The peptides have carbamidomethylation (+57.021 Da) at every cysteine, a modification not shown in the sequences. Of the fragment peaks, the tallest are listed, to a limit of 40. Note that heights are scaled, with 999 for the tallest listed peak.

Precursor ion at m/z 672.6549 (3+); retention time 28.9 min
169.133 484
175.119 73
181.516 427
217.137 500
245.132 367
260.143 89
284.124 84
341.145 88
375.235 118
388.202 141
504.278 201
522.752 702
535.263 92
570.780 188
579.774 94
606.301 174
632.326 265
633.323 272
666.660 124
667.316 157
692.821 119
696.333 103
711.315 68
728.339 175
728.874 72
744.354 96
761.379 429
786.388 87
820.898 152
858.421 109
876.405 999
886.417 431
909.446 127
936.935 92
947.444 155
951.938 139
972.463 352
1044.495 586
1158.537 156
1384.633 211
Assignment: LMMKQPENPADQEESLR (99%)
Modifications: none | Molecular formula: C83H138N24O30S2 | Theoretical neutral mass: 2014.9452 Da | Precursor mass error: -1.2 ppm | Explained intensity: 78% | Backbone bonds with an ion: 13 of 16 | Protein: EF-hand domain-containing protein (CHLRE_03g178350v5, A0A2K3DXK0) | Protein positions: 79-95 | Species: Chlamydomonas reinhardtii
Annotation:
169.133 484 n/a
175.119 73 y1
181.516 427 n/a
217.137 500 a2
245.132 367 b2
260.143 89 MK internal
284.124 84 PAD internal
341.145 88 PEN internal
375.235 118 y3
388.202 141 MKQ internal
504.278 201 y4
522.752 702 y9^2
535.263 92 b9^2
570.780 188 b10^2
579.774 94 y10^2
606.301 174 n/a
632.326 265 b5
633.323 272 y5
666.660 124 n/a
667.316 157 n/a
692.821 119 y12^2
696.333 103 n/a
711.315 68 n/a
728.339 175 n/a
728.874 72 n/a
744.354 96 y6-NH3
761.379 429 y6
786.388 87 n/a
820.898 152 y14^2
858.421 109 b7
876.405 999 y7
886.417 431 y15^2
909.446 127 n/a
936.935 92 n/a
947.444 155 y8
951.938 139 y16^2
972.463 352 b8
1044.495 586 y9
1158.537 156 y10
1384.633 211 y12

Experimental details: The specimen is from Chlamydomonas reinhardtii. Sample conditions: strain: CC-4422 (dhc1b-3, mt+); genotype: dhc1b-3 temperature-sensitive dynein-2 heavy chain mutant; material: cilia; treatment: 34 °C for 10 hours, in situ DSSO cross-linking; medium: Tris-acetate-phosphate (TAP); extract: DSSO cross-linked peptides, size exclusion chromatography fraction; fraction: SEC C4. For digestion, trypsin was used. The peptides were measured on Orbitrap Eclipse.